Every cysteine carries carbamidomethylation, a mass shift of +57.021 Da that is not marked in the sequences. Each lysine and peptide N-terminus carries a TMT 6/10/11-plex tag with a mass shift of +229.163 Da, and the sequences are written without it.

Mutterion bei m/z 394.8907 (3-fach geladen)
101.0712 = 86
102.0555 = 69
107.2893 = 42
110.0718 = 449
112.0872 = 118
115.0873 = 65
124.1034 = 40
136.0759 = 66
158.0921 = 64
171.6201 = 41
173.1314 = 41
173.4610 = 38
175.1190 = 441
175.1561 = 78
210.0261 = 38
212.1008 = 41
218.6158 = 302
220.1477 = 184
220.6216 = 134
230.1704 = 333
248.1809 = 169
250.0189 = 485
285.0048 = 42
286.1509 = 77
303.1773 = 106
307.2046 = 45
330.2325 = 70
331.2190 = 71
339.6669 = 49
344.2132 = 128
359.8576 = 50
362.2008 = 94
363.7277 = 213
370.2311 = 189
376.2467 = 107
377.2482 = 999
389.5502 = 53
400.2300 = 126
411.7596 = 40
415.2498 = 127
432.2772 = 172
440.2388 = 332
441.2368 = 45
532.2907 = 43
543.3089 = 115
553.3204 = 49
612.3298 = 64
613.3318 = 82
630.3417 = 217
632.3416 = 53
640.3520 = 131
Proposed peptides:
* NAQSIHQR (confidence 99%)
Mods: only the fixed ones; Theoretical neutral mass: 1181.6468 Da; Precursor error: +2.9 ppm; Matched intensity: 41%; Observed mass: 1181.650 Da
Fragment assignments:
m/z 175.1190: y1 +R
m/z 303.1773: y2 +Q
m/z 440.2388: y3 +H
m/z 220.6216: y3(2+)
m/z 553.3204: y4 +I
m/z 640.3520: y5 +S
m/z 344.2132: b1 +N
m/z 415.2498: b2 +A
m/z 543.3089: b3 +Q
m/z 630.3417: b4 +S
m/z 158.0921: y1-NH3
m/z 286.1509: y2-NH3
m/z 612.3298: b4-H2O
m/z 101.0712: imm Q
m/z 110.0718: imm H
m/z 112.0872: imm R-NH3
m/z 230.1704: cleaved tag

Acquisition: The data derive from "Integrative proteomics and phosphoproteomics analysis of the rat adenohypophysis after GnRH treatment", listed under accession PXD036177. The biological source of the sample is Rattus norvegicus. The sample: material: adenohypophysis; multiplexed conditions: negative control and GnRH (gonadorelin) treated. The protease here was trypsin. Which instrument and fragmentation? Q Exactive HF and HCD.